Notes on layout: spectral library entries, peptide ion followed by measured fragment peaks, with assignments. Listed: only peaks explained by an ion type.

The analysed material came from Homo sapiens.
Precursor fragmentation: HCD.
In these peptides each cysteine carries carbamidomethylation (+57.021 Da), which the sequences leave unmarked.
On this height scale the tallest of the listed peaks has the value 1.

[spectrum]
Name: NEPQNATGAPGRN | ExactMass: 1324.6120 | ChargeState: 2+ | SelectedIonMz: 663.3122
m/z;RA;ion
102.055;0.08;imm E
198.123;0.09;int. PQ-CO
216.097;0.32;a2
226.081;0.06;b2-H2O
226.118;0.43;int. PQ
244.092;0.17;b2
340.161;0.19;int. PQN
341.141;0.06;b3
411.197;0.13;int. PQNA
426.205;0.07;y4-NH3
443.236;0.55;y4
484.241;0.07;y10-H2O++
493.243;0.06;y10++
514.270;0.08;y5
532.767;0.12;y11-H2O++
533.256;0.42;y11-NH3++
541.769;1.00;y11++
571.293;0.42;y6
672.341;0.61;y7
743.378;0.31;y8
840.397;0.06;y9-NH3
857.420;0.76;y9
968.445;0.10;y10-NH3
985.475;0.12;y10
1065.501;0.07;y11-NH3
1082.530;0.68;y11
Probability: 99%